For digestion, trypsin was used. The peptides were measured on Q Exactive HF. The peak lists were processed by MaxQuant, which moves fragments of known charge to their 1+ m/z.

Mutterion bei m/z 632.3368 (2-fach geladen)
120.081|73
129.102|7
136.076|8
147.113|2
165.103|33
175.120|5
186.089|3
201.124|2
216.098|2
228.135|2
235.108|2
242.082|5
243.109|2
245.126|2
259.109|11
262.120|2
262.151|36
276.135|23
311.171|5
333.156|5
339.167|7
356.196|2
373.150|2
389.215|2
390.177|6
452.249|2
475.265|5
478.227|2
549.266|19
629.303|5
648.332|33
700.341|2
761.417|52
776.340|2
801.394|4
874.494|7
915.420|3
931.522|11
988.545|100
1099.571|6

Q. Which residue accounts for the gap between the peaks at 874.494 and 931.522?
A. That is a gap of 57.028, so it matches glycine (G) (residue mass 57.021).

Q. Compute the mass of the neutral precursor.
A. By the relation M = (m/z − 1.00728) × 2, M is 1262.659 Da.

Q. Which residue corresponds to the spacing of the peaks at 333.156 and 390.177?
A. Here the gap is 57.021, a match for glycine (G) with its residue mass of 57.021.

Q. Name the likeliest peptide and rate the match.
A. FQGGIIVATDSR
Assignment confidence: 99%

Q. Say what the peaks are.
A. 120.08 Imm-F | 175.12 y(1) | 186.09 int. QG | 228.14 int. GGI | 243.11 int. QGG | 245.13 y(2)-17 | 259.11 b(2)-17 | 262.15 y(2) | 276.14 b(2) | 333.16 b(3) | 356.20 int. QGGI | 373.15 b(4)-17 | 390.18 b(4) | 478.23 y(4) | 549.27 y(5) | 648.33 y(6) | 761.42 y(7) | 874.49 y(8) | 931.52 y(9) | 988.55 y(10) | 1099.57 y(11)-17

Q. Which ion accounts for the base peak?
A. That peak, m/z 988.545, is y(10): the last 10 residues (GGIIVATDSR), charge 1+.

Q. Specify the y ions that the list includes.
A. y1, y2, y4, y5, y6, y7, y8, y9 and y10.

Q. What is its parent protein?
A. Proteasome subunit beta (BJF96_g2190, A0A2J8DEN8), residues 79 to 90.